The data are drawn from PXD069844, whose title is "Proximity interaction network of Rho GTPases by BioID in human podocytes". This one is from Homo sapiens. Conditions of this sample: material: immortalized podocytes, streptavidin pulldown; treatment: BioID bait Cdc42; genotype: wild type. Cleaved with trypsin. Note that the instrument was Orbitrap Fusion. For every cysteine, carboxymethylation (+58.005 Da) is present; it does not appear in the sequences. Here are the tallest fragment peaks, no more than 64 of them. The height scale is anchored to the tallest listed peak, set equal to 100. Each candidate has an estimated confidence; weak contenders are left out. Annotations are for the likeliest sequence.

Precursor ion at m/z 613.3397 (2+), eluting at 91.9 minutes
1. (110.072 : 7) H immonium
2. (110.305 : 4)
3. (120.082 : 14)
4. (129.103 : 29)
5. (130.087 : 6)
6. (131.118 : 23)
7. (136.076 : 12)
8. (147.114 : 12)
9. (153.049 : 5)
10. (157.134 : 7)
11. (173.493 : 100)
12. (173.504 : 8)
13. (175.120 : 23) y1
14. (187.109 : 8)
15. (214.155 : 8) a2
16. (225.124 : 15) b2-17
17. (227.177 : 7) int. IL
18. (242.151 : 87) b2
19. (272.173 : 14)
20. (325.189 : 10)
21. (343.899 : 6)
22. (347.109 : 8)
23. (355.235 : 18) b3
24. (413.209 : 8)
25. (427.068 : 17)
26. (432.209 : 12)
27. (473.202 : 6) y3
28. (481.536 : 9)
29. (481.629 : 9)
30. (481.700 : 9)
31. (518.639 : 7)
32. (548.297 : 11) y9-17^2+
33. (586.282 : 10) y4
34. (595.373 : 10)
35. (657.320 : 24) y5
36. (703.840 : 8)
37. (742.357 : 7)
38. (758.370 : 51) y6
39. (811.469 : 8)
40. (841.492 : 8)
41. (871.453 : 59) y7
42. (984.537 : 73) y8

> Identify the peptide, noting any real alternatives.
LQILTALCHR (almost certain)

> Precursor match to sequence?
Computed m/z 613.3397, giving 0.0 ppm error.

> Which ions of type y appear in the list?
y1, y3, y4, y5, y6, y7 and y8.